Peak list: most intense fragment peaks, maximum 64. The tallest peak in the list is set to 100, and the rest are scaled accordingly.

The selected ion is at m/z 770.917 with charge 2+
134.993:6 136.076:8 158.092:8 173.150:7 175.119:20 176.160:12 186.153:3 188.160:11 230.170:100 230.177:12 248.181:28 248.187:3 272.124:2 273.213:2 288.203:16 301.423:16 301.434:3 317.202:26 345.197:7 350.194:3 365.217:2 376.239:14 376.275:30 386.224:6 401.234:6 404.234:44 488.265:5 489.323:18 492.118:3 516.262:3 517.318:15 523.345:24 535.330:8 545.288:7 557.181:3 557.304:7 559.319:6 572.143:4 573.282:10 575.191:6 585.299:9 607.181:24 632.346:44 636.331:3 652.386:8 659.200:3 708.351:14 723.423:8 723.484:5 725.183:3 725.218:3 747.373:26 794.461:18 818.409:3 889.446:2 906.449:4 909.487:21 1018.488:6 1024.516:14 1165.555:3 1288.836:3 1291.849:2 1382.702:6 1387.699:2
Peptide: [+229.1629]-SSIN[+0.9840]DAAEFK[+229.1629] (99%)
Calculated mass: 1539.8186 Da; Explained intensity: 58%; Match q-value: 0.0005; From protein: Unconventional myosin-Id (Myo1d, Q5SYD0); Protein positions: 239-248; Neutral mass: 1539.819 Da
What each peak is: 376.275 is y1, 523.345 is y2, 652.386 is y3, 723.423 is y4, 794.461 is y5, 909.487 is y6, 1024.516 is y7, 317.202 is b1, 404.234 is b2, 517.318 is b3, 632.346 is b4, 747.373 is b5, 818.409 is b6, 889.446 is b7, 1018.488 is b8, 1165.555 is b9, 386.224 is b2-H2O, 376.239 is a2, 489.323 is a3, 272.124 is int(AAE), 230.170 is tag ion

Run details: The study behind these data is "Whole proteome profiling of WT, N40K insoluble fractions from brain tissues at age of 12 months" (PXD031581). Derived from Mus musculus. Conditions of this sample: run type: fraction series; material: hippocampus; time: 12 months of age; extract: RIPA-insoluble fraction (8 M urea, 2% SDS); tmt mix: wild type and N40K transgenic; fraction: 28. Enzymatic digestion was performed using trypsin. Fragmentation: HCD; instrument: Q Exactive HF.